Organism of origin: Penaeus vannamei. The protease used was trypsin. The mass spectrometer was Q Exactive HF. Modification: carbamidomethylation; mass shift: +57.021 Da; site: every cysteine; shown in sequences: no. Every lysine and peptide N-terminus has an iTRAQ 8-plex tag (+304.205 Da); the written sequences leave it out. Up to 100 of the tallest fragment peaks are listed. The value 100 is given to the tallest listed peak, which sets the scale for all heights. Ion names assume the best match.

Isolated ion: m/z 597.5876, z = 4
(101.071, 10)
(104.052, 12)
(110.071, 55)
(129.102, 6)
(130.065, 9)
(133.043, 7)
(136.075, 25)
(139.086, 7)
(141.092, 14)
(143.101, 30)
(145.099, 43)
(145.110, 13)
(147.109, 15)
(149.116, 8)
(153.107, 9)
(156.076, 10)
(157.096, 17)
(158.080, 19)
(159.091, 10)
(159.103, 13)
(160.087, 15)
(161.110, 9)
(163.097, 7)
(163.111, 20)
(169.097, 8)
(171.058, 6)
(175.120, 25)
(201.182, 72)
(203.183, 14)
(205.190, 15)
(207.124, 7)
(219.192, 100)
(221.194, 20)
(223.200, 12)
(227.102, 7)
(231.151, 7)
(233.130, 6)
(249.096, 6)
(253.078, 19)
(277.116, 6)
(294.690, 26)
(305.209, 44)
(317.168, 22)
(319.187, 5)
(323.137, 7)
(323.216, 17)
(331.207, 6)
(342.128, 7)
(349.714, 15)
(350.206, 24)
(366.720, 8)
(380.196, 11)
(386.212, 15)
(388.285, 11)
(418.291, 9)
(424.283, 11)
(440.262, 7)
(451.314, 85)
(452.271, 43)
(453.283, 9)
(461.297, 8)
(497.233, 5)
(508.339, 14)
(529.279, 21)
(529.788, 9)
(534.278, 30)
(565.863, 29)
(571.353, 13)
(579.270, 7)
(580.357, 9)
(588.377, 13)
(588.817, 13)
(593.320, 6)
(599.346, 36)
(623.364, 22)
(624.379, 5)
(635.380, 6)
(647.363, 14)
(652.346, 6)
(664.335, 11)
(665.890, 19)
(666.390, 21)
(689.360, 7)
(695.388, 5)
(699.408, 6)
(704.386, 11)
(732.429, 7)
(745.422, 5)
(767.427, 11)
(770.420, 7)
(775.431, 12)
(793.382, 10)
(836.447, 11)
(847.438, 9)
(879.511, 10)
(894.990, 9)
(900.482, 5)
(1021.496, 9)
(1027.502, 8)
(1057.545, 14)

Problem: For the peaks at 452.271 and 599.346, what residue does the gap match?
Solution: Delta = 147.075; match: phenylalanine (F) (residue mass 147.068).

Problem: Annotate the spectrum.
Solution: 451.314 (y1 +K), 588.377 (y2 +H), 294.690 (y2 2+), 1057.545 (y6), 529.279 (y6 2+), 745.422 (y7 2+ +K), 894.990 (y10 2+ +PAM), 452.271 (b1 +F), 599.346 (b2 +F), 767.427 (b4 +PA), 665.890 (b6 2+ +MK), 836.447 (b9 2+ +PED), 900.482 (b10 2+ +Q), 699.408 (y3-NH3), 350.206 (y3-NH3 2+), 770.420 (b8-NH3 2+), 424.283 (a1), 571.353 (a2), 593.320 (p-NH3 4+), 342.128 (int. PED), 635.380 (int. AMK), 732.429 (int. PAMK), 101.071 (immonium Q), 104.052 (immonium M), 110.071 (immonium H), 305.209 (cleaved tag), 666.390 (b6 2+ isotope)

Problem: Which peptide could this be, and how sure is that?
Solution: FFPAMKPEDQHK
Match probability: 99%

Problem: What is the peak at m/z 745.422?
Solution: The peak at m/z 745.422 is y7 2+: the last 7 residues (KPEDQHK), charge 2+.